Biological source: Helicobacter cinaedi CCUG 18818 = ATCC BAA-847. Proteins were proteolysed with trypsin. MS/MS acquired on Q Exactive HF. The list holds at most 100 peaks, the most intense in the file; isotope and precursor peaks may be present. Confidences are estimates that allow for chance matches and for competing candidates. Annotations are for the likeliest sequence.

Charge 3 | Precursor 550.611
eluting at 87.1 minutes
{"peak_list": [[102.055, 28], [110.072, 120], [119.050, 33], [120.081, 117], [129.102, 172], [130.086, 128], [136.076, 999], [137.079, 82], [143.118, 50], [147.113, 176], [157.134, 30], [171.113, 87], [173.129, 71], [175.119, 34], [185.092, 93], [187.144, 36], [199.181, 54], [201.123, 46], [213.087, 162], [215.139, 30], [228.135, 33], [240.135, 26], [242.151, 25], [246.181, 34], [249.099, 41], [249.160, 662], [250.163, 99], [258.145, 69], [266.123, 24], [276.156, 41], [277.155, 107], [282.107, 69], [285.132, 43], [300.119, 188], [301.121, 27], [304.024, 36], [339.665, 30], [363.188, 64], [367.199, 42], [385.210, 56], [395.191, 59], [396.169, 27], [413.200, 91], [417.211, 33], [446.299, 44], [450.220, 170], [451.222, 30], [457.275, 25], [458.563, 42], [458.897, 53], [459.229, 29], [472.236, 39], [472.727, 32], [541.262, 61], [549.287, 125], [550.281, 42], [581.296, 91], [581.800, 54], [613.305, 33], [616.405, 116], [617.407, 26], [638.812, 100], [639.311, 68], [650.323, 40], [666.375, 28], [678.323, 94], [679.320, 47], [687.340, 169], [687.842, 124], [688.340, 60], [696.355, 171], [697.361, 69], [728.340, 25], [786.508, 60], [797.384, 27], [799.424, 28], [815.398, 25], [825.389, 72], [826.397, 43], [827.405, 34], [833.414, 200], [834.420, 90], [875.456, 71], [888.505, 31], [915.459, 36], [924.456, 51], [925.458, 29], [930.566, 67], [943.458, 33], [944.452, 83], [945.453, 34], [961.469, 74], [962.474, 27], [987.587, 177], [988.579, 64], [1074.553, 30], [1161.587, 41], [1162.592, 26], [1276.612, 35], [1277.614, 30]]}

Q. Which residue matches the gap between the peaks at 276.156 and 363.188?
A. Measured gap 87.032 versus residue mass 87.032: a match to serine (S).

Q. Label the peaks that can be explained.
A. 147.11 [y1 +K]; 276.16 [y2 +E]; 363.19 [y3 +S]; 450.22 [y4 +S]; 696.36 [y6 +FV]; 833.41 [y7 +H]; 417.21 [y7++]; 961.47 [y8 +Q]; 1074.55 [y9 +I]; 1161.59 [y10 +S]; 581.30 [y10++]; 1276.61 [y11 +D]; 638.81 [y11++]; 687.34 [y12++ +P]; 458.56 [y12+++]; 277.16 [b2 +YL]; 129.10 [y1-H2O]; 130.09 [y1-NH3]; 258.15 [y2-H2O]; 815.40 [y7-H2O]; 943.46 [y8-H2O]; 944.45 [y8-NH3]; 472.24 [y8-H2O++]; 472.73 [y8-NH3++]; 249.16 [a2]; 173.13 [int SI-CO]; 185.09 [int PD-CO]; 201.12 [int SI]; 213.09 [int PD]; 242.15 [int IQ]; 266.12 [int QH]; 282.11 [int PDS-H2O]; 285.13 [int HF]; 300.12 [int PDS]; 413.20 [int LPDS]; 541.26 [int PDSIQ]; 678.32 [int PDSIQH]; 102.06 [imm E]; 110.07 [imm H]; 120.08 [imm F]; 136.08 [imm Y]; 137.08 [imm Y 13C]; 250.16 [a2 13C]; 301.12 [int PDS 13C]; 451.22 [y4 13C]; 458.90 [y12+++ 13C]; 459.23 [y12+++ 13C2]; 581.80 [y10++ 13C]; 639.31 [y11++ 13C]; 679.32 [int PDSIQH 13C]; 687.84 [y12++ 13C]; 688.34 [y12++ 13C2]; 697.36 [y6 13C]; 834.42 [y7 13C]; 945.45 [y8-NH3 13C]; 962.47 [y8 13C]; 1162.59 [y10 13C]; 1277.61 [y11 13C]

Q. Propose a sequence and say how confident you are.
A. YLPDSIQHFVSSEK (very strong)